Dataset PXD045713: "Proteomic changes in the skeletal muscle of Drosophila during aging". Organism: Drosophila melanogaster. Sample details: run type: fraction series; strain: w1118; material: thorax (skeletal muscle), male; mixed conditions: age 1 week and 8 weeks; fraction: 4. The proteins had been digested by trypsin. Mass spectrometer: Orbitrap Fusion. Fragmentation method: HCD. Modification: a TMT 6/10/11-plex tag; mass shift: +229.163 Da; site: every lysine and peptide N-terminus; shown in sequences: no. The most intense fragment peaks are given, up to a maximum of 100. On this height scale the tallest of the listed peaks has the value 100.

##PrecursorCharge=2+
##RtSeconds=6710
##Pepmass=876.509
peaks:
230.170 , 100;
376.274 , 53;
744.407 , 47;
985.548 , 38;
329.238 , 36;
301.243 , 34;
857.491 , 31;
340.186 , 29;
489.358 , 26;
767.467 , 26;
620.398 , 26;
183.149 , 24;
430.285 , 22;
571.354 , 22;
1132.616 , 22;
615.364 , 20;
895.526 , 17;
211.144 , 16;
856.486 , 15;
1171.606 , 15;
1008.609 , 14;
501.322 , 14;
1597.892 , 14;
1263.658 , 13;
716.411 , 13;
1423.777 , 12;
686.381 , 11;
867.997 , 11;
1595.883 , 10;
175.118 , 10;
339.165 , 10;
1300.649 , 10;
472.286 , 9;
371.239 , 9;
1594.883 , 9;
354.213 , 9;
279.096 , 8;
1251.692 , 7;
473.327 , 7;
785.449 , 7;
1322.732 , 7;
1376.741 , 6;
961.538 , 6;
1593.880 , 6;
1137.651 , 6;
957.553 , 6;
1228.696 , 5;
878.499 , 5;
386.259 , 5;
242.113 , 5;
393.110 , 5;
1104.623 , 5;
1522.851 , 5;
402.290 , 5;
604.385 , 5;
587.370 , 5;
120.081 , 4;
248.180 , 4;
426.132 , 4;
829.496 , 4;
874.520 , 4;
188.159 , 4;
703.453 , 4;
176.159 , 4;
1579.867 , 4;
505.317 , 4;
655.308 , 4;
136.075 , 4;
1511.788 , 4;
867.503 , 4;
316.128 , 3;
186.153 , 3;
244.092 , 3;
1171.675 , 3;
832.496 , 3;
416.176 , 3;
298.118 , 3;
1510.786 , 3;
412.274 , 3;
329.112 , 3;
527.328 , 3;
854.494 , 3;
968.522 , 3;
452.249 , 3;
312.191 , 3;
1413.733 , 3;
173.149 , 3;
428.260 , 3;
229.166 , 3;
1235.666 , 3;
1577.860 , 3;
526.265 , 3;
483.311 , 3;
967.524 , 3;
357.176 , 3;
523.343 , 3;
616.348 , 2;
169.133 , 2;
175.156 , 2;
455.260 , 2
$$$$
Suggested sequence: VTANELQFMLK
Probability: 99%
Mods: only the fixed ones | Monoisotopic mass: 1751.0057 Da | Intensity explained: 64% | Observed mass: 1751.003 Da
Ion assignments: F immonium (120.081), whole tag (230.170), internal NE (244.092), a1 (301.243), b1 (329.238), internal NEL-H2O (339.165), internal NEL (357.176), y1 (376.274), a2 (402.290), b2-H2O (412.274), internal TANE (416.176), b2 (430.285), a3 (473.327), b3-H2O (483.311), y2 (489.358), b3 (501.322), a4 (587.370), b4 (615.364), y3 (620.398), a5 (716.411), b5 (744.407), y4 (767.467), a6 (829.496), b6 (857.491), parent-H2O++ (867.503), parent-NH3++ (867.997), y5-NH3 (878.499), y5 (895.526), a7 (957.553), b7-NH3 (968.522), b7 (985.548), y6 (1008.609), a8 (1104.623), b8 (1132.616), y7 (1137.651), a9 (1235.666), y8 (1251.692), b9 (1263.658), y9 (1322.732), b10 (1376.741), y10 (1423.777)